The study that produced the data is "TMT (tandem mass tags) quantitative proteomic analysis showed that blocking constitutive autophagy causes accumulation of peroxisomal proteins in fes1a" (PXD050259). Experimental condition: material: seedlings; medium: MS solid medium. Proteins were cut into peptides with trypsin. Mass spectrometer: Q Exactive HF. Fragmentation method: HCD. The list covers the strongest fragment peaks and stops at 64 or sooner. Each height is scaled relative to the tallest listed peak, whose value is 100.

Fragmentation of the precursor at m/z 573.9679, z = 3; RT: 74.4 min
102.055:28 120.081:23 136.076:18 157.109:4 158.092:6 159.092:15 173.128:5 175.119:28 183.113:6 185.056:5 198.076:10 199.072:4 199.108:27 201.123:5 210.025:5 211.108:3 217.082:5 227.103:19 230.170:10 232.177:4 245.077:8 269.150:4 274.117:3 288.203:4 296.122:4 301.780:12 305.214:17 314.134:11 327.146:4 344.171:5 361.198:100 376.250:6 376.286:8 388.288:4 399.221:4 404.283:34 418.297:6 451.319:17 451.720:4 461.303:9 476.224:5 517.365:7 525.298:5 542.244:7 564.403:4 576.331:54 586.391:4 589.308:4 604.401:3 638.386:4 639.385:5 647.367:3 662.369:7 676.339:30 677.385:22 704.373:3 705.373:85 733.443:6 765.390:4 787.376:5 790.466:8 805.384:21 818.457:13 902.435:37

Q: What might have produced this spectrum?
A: [TMTpro]-VGDELPESIDWR
Assignment confidence: high, 99%

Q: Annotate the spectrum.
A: {"y2": 361.198, "b4": 705.373, "b3": 576.331, "y7": 902.435, "b1": 404.283, "y5": 676.339, "imm. E": 102.055, "y1": 175.119, "internal PE-CO": 199.108, "y6": 805.384, "internal PE": 227.103, "tag ion": 305.214, "imm. W": 159.092, "b5": 818.457, "internal PES": 314.134, "b2": 461.303, "a1": 376.286, "internal DE": 245.077, "a5": 790.466, "internal PESID": 542.244, "internal SI-H2O": 183.113, "y1-NH3": 158.092, "y2-NH3": 344.171, "internal SI": 201.123, "internal SI-CO": 173.128, "internal ES": 217.082, "y6-H2O": 787.376, "y3": 476.224, "y7++": 451.720, "internal ES-H2O": 199.072, "y4": 589.308, "internal PES-H2O": 296.122, "y1-H2O": 157.109}